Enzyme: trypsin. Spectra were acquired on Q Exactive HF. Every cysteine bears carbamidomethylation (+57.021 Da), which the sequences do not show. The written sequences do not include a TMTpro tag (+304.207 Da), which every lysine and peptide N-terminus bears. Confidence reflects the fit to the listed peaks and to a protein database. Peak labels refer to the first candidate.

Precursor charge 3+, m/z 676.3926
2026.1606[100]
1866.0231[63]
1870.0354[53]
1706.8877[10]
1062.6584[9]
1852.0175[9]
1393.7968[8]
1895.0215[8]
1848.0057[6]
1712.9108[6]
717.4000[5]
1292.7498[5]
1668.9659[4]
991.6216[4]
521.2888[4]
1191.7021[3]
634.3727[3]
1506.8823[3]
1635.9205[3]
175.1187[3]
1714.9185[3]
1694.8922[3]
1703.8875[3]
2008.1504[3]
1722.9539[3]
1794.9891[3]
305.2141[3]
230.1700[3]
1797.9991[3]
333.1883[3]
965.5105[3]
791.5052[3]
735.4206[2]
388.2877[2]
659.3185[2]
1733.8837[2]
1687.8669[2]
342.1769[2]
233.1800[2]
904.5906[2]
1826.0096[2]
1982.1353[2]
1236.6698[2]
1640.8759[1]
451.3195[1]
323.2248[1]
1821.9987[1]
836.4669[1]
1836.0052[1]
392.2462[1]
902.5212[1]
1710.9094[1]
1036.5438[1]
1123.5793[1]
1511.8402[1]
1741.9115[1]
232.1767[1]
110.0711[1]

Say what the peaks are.
y1+ 175.12
whole tag 305.21
y3-NH3+ 342.18
b1+ 392.25
b2+ 521.29
b3+ 634.37
b4+ 735.42
y4+ 791.51
b5+ 836.47
y5+ 904.59
b6+ 965.51
y6+ 991.62
b7+ 1036.54
y7+ 1062.66
b8+ 1123.58
y8+ 1191.70
b9+ 1236.67
y9+ 1292.75
y10+ 1393.80
y11+ 1506.88
y12+ 1635.92
b10+ 1668.97

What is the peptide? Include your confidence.
SEITTEASLKPSR
Confidence: near certain, 99%

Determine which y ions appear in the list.
y1, y4, y5, y6, y7, y8, y9, y10, y11 and y12.

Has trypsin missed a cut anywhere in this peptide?
Zero.

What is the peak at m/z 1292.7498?
You are looking at y9+ at m/z 1292.7498, which corresponds to the last 9 residues (TEASLKPSR), charge 1+.